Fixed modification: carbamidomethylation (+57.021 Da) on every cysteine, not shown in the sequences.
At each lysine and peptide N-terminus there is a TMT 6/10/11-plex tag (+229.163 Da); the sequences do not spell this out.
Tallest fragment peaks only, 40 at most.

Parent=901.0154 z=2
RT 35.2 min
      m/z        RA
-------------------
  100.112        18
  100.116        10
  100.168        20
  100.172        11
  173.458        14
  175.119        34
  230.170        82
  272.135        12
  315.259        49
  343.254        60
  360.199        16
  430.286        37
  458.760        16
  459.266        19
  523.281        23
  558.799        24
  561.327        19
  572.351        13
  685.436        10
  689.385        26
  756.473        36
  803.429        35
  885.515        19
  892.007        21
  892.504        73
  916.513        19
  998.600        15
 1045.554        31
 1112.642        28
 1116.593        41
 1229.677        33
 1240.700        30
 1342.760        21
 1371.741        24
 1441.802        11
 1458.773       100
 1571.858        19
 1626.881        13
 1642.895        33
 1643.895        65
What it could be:
1) ISMQNLEALLVANR [firm]
Mods: only the fixed ones
Theoretical neutral mass: 1800.0130 Da
Share of listed intensity explained: 76%
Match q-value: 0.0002
Protein: Testis-specific gene 10 protein (TSGA10, Q9BZW7)
Organism: Homo sapiens
Measured neutral mass: 1800.016 Da
Order not shown by the fragments: A12-N13
Explained peaks: y1+ = 175.119 | y3+ = 360.199 | y4+ = 459.266 | y5+ = 572.351 | y6+ = 685.436 | y7+ = 756.473 | y8+ = 885.515 | y9+ = 998.600 | y10+ = 1112.642 | y11+ = 1240.700 | y12+ = 1371.741 | y13+ = 1458.773 | b1+ = 343.254 | b2+ = 430.286 | b3+ = 561.327 | b4+ = 689.385 | b5+ = 803.429 | b6+ = 916.513 | b7+ = 1045.554 | b8+ = 1116.593 | b9+ = 1229.677 | b10+ = 1342.760 | y2-NH3+ = 272.135 | a1+ = 315.259 | p-H2O++ = 892.007 | p-NH3++ = 892.504 | whole tag = 230.170

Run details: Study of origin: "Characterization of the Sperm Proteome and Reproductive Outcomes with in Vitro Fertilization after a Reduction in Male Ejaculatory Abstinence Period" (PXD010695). The analysed material came from Homo sapiens. Sample details: material: sperm from semen; clinical group: normal. The enzyme used for digestion was trypsin. Acquisition details: instrument Orbitrap Fusion, fragmentation HCD.